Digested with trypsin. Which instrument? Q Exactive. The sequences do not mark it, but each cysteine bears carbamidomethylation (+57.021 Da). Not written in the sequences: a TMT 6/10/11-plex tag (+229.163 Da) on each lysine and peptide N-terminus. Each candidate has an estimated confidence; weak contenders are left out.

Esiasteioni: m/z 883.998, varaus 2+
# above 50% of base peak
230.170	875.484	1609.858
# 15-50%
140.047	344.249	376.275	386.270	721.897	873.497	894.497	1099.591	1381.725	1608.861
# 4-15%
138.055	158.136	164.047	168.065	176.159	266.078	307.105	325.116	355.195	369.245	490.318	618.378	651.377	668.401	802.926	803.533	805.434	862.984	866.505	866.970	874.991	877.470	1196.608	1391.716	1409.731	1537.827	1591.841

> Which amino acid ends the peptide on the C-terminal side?
Lysine, symbol K.

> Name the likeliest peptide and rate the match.
- RPANPEPSAQNK | near certain

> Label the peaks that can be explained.
parent-NH3++ (875.484), whole tag (230.170), b1 (386.270), y6 (873.497), y11 (1381.725), b6 (894.497), y8 (1099.591), y1 (376.275), y2 (490.318), b4 (668.401), parent-H2O++ (874.991), b11 (1391.716), a6 (866.505), b4-NH3 (651.377), y3 (618.378), b6-NH3 (877.470), y9-NH3 (1196.608)

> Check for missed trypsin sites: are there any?
There are none.

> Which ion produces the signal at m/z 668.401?
The signal at m/z 668.401 is annotated b4: the first 4 residues (RPAN), charge 1+.